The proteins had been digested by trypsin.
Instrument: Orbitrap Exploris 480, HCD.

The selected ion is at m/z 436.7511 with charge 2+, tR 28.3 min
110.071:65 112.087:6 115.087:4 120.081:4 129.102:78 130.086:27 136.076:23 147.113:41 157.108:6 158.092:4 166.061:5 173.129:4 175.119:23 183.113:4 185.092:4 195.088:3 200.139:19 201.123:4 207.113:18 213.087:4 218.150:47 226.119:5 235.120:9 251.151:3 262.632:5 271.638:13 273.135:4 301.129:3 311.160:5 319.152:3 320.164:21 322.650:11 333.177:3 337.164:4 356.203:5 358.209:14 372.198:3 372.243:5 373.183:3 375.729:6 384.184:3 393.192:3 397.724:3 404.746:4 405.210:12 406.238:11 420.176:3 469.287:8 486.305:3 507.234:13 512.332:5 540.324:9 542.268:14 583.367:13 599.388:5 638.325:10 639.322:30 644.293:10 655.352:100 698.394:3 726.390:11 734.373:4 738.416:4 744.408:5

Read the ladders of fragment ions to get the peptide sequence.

Since the precursor at m/z 436.7511 has charge 2+, its neutral mass is 871.488 Da.

The y ions, taken from the C-terminus, build up from water plus a proton (19.018):
y1 147.113: +128.095 = K
y2 218.150: +71.037 = A
y3 333.177: +115.027 = D
The whole peptide (MH+) lies 539.32 above the last y ion, matching a gap (residues unknown)

From the N-terminus, the b series, with one proton (1.007) as its origin:
b(n) 356.203: +355.196 = a gap (residues unknown)
b(n) 469.287: +113.084 = L/I
b(n) 540.324: +71.037 = A
b(n) 655.352: +115.028 = D
b(n) 726.390: +71.038 = A
Final b -> MH+ less water: 128.09 = K

So far the sequence reads (355.196 Da)LADAK, with masses in place of the unread parts. Any L could be I.

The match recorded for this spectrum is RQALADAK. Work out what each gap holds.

The gap of 355.196 is RQA, calculated 355.197.
Its calculated mass is 871.488 Da, and the precursor gives 871.488.

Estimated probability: 98%
Interpreted peaks: 112.087 [R-NH3 immonium], 129.102 [y1-H2O], 130.086 [y1-NH3], 147.113 [y1], 200.139 [y2-H2O], 201.123 [y2-NH3], 218.150 [y2], 333.177 [y3], 356.203 [b3], 469.287 [b4], 512.332 [a5], 540.324 [b5], 638.325 [b6-NH3], 655.352 [b6], 698.394 [a7], 726.390 [b7]